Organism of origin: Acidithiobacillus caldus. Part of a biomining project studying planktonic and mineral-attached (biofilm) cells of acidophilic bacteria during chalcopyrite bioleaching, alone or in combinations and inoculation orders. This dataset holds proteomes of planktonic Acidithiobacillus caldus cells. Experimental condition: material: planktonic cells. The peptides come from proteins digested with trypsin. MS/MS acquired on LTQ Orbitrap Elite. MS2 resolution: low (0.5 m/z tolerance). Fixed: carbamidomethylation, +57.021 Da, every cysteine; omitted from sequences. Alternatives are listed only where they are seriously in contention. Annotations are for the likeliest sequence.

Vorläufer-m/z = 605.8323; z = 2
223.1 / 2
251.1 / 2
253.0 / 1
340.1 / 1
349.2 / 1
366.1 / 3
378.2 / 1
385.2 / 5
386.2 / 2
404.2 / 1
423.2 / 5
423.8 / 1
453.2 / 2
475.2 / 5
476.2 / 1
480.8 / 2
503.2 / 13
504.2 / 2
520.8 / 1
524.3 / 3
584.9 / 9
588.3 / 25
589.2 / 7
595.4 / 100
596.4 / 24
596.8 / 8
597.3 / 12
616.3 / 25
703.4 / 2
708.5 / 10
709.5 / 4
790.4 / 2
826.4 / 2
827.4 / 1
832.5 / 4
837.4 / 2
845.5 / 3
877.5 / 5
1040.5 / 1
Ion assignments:
y3 +PIR 385.2
y5 +PL 595.4
y6 +I 708.5
y7 +H 845.5
y7²⁺ 423.2
y8²⁺ +D 480.8
y9²⁺ +S 524.3
b2 +YS 251.1
b3 +D 366.1
b4 +H 503.2
b5 +I 616.3
b7 +PL 826.4
a2 223.1
a4 475.2
a5 588.3
prec-H2O²⁺ 596.8
b4 isotope 504.2
y5 isotope 596.4
y6 isotope 709.5
Interpretation: YSDHIPLPIR, probability 99%
PTMs: none | Molecular formula: C56H87N15O15 | Calculated mass: 1209.6506 Da | Precursor error: -0.5 ppm | Matched intensity: 81% | Bond coverage: 6 of 9 | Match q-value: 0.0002 | Protein's organism: Acidithiobacillus caldus | Neutral mass: 1209.650 Da | Order not shown by the fragments: P6-L7, P8-R10